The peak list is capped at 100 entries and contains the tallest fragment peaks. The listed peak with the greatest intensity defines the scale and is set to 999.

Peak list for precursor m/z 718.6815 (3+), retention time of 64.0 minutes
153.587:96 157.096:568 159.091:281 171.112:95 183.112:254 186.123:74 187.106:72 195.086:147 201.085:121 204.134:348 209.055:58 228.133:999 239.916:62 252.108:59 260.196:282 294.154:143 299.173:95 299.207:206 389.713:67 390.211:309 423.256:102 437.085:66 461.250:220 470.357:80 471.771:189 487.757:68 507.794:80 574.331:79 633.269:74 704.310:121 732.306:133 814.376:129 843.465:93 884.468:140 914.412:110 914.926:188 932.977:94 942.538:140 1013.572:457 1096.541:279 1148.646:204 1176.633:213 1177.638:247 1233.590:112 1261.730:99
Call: VGAVAEAEGHHPDFYLAWGK
Estimated confidence: almost certain
Next best: none
Theoretical neutral mass: 2153.0330 Da | Precursor error: -4.8 ppm | Matched intensity: 51% | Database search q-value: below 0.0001 | From protein: Putative pterin-4-alpha-carbinolamine dehydratase (NITMOv2_0037, A0A0K2G692) | Location: 61-80 | Protein's organism: Nitrospira moscoviensis | Observed mass: 2153.023 Da | Residues the ladder does not order: V1-G2, A5-E6, A7-H10, P12-D13, F14-Y15, G19-K20
Annotation:
b2	157.096
imm W	159.091
AV internal	171.112
y2-H2O	186.123
y2-NH3	187.106
GH internal	195.086
AE internal	201.085
y2	204.134
b3	228.133
y3	390.211
y4	461.250
y5	574.331
y14^2	814.376
y7	884.468
y16^2	914.412
y9	1096.541
y10	1233.590

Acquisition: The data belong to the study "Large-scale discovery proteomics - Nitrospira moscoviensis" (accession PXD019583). Sample from Nitrospira moscoviensis. Sample conditions: run type: fraction series; strain: M-1; genome: NZ_CP011801.1; material: cells; medium: NOB mineral salts medium with nitrite; setting: membrane bioreactor, steady state; extract: soluble protein fraction, high pH reversed-phase fractionated; fraction: high pH fraction 8. The peptides result from digestion with trypsin. Instrument = Q Exactive.